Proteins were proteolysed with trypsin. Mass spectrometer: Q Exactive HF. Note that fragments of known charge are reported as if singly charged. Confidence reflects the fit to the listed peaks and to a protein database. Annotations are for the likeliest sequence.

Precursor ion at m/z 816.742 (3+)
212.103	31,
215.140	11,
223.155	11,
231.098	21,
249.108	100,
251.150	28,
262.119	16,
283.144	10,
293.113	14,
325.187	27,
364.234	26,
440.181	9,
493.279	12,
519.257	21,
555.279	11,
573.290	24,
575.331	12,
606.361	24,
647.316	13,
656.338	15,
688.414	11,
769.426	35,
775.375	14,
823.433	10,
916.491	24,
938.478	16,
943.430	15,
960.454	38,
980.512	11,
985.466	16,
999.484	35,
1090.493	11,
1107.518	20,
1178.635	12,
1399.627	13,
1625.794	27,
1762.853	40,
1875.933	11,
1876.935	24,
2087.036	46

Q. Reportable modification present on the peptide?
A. None.

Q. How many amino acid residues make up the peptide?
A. Number of residues: 20.

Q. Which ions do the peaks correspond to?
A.
- int(PN), 212.10
- int(LT), 215.14
- int(LH-CO), 223.16
- y2-H2O+, 231.10
- y2+, 249.11
- int(LH), 251.15
- b2+, 262.12
- int(YE), 293.11
- int(LPN), 325.19
- int(ILH), 364.23
- int(FYE), 440.18
- int(EILH), 493.28
- b4+, 519.26
- y5-H2O+, 555.28
- y5+, 573.29
- b5+, 647.32
- b6+, 775.38
- y7+, 823.43
- b15++, 938.48
- b8-NH3+, 943.43
- b8+, 960.45
- b9-NH3+, 1090.49
- b9+, 1107.52
- y10+, 1178.64
- b11+, 1399.63
- b13+, 1625.79
- b14+, 1762.85
- b15+, 1875.93
- b15+ isotope, 1876.94
- b17+, 2087.04

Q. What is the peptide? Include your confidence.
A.
* FNKEQQNAFYEILHLPNLTE, probability 0.99